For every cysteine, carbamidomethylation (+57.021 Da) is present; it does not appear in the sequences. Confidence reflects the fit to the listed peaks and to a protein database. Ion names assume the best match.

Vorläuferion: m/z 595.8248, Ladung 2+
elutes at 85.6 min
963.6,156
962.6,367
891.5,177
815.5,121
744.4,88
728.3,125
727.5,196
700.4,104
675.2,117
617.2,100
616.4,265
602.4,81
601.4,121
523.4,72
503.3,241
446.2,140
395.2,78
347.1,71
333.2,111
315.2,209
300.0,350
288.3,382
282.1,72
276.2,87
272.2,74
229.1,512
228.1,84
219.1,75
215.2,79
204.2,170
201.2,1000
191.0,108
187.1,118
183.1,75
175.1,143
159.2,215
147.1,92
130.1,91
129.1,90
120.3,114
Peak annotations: 175.1 y(1), 333.2 y(3), 744.4 y(6), 891.5 y(7), 446.2 y(7)++, 187.1 b(2), 300.0 b(3), 215.2 y(2)-NH3, 315.2 y(3)-H2O, 727.5 y(6)-NH3, 282.1 b(3)-H2O, 159.2 a(2), 272.2 a(3)
Best candidate: DALM[+15.9949]RRVTGR, 99%
Theoretical neutral mass: 1189.6350 Da; Error: +0.1 ppm; Explained intensity: 29%; Bond coverage: 5 of 9; Protein match: Glycosyltransferase, MGT family (MSMEI_2280, I7FB30); Protein positions: 159-168; Protein's organism: Mycolicibacterium smegmatis; Observed mass: 1189.635 Da

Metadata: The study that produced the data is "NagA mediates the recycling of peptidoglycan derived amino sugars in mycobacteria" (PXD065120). Organism of origin: Mycolicibacterium smegmatis. Experimental condition: material: whole cells; medium: Middlebrook 7H9; time: mid-exponential phase (OD600 0.8); genotype: nagA deletion mutant. Proteins were digested with trypsin. Note that the instrument was Orbitrap Fusion. MS2 resolution: low (0.5 m/z tolerance).